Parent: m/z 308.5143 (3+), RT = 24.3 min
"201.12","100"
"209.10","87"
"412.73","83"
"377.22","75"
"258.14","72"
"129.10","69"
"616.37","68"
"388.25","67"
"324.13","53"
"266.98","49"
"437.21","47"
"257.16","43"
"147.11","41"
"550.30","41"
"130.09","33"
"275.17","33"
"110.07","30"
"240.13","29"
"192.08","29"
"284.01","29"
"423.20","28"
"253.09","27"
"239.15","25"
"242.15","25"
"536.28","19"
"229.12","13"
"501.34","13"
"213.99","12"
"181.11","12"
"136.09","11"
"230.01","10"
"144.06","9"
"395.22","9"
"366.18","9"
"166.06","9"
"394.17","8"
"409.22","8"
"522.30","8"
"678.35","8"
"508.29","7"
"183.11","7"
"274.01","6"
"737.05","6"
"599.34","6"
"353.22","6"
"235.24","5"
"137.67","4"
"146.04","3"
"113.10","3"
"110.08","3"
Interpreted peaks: 147.11 is y_1 +K, 275.17 is y_2 +Q, 388.25 is y_3 +I, 501.34 is y_4 +L, 616.37 is y_5 +D, 377.22 is y_6^2 +H, 412.73 is y_7^2 +A, 423.20 is b_4, 536.28 is b_5 +L, 129.10 is y_1-H2O, 130.09 is y_1-NH3, 257.16 is y_2-H2O, 258.14 is y_2-NH3, 599.34 is y_5-NH3, 508.29 is a_5, 181.11 is internal AH-CO, 201.12 is internal DL-CO, 209.10 is internal AH, 229.12 is internal DL, 242.15 is internal IQ, 253.09 is internal HD, 324.13 is internal AHD, 366.18 is internal HDL, 437.21 is internal AHDL, 110.07 is imm H
Suggested sequence: VAHDLIQK
Probability correct: 99%
Bond coverage: 7 of 7
Protein: Protein FAM118B (FAM118B, Q9BPY3)
Protein positions: 103-110
Species: Homo sapiens
Precursor neutral mass: 922.521 Da

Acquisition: The sample derives from Homo sapiens. Fragmentation | HCD.